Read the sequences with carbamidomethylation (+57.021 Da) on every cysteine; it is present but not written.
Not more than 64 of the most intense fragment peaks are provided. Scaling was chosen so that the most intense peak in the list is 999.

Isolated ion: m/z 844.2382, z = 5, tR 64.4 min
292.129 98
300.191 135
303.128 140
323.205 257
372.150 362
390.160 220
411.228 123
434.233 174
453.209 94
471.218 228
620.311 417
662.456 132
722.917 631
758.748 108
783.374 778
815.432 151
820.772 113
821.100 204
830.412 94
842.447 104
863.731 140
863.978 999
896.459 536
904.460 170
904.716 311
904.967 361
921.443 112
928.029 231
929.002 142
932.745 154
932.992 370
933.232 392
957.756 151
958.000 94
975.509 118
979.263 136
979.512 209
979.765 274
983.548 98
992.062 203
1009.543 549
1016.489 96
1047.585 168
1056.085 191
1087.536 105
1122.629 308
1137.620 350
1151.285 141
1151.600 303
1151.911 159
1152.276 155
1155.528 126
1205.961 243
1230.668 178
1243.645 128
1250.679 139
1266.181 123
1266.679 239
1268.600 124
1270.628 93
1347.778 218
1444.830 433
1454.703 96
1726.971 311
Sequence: SSQSVLYSSNNKNYLAWYQQKPGQPPKLLIYWASTR with an M+1 precursor, fair
Observed mass: 4216.155 Da (M+1 peak)
Assigned peaks:
ion	m/z
y4	434.233
y5	620.311
y6	783.374
y7	896.459
y8	1009.543
y9	1122.629
y11	1347.778
y12	1444.830
y12^2+	722.917
y15	1726.971
y15^2+	863.978
y16^2+	928.029
y17^2+	992.062
y18^2+	1056.085
y19^2+	1137.620
y19^3+	758.748
y20^2+	1230.668
y20^3+	820.772
y21^2+	1266.181
b3	303.128
b4	390.160
y17-NH3^2+	983.548
y18-NH3^2+	1047.585
b4-H2O	372.150
b5-H2O	471.218
b9-H2O	921.443
int YQ	292.129
int SVL	300.191
int PPK	323.205
int PPKLLI	662.456
y20^3+ M+1	821.100
y21^2+ M+1	1266.679

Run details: Sample species: Homo sapiens. Sample conditions: material: urine; method: MStern blot, Q Exactive, 75 min gradient, DDA. The protein sample was treated with trypsin for digestion. Fragmentation: HCD.